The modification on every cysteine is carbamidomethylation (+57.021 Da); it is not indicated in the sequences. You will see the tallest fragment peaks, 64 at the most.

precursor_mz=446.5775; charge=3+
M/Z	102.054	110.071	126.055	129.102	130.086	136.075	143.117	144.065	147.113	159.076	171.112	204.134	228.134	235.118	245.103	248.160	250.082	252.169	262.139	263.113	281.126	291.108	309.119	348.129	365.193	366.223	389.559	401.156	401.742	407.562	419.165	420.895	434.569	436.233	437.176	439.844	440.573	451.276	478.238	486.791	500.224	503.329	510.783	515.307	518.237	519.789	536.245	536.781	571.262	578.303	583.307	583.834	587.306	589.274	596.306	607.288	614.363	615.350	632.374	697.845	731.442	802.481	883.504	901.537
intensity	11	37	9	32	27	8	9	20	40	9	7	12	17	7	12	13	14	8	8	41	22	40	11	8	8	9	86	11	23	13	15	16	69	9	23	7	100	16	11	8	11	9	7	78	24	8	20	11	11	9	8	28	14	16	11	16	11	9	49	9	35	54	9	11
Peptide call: [Acetyl]-EHGAVAVERVTK
Confidence: 0.99
Modifications: acetylation on the N-terminus; Formula: C57H96N18O19; Theoretical neutral mass: 1336.7099 Da; Explained intensity: 75%; Bonds covered: 10 of 11; Protein: NSFL1 cofactor p47 (NSFL1C, Q9UNZ2); Species: Homo sapiens; Precursor neutral mass: 1336.711 Da; Order not fixed by the main ion series: R9-V10
Ions assigned: 440.573: precursor-H2O³⁺ | 389.559: y11³⁺ | 515.307: y10²⁺ | 802.481: y7 | 632.374: y5 | 147.113: y1 | 291.108: b2-H2O | 110.071: immonium H | 731.442: y6 | 129.102: y1-H2O | 583.834: y11²⁺ | 130.086: y1-NH3 | 518.237: b5-H2O | 437.176: b4 | 401.742: y7²⁺ | 281.126: a2 | 144.065: a1 | 536.245: b5 | 228.134: int(GAV) | 607.288: b6 | 589.274: b6-H2O | 451.276: y8²⁺ | 419.165: b4-H2O | 587.306: b11-H2O²⁺ | 248.160: y2 | 536.781: b10-H2O²⁺ | 309.119: b2 | 901.537: y8 | 596.306: b11²⁺ | 102.054: immonium E | 614.363: y5-H2O | 366.223: y6²⁺ | 143.117: int(AV-CO) | 615.350: y5-NH3 | 503.329: y4 | 348.129: b3-H2O | 252.169: y4²⁺ | 486.791: y9²⁺ | 365.193: int(HGAV) | 171.112: int(AV)

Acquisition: The analysed material came from Homo sapiens. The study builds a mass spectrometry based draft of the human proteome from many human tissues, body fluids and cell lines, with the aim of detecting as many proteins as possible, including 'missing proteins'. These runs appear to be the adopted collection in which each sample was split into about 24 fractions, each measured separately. Digestion enzyme: trypsin. Acquired with HCD fragmentation.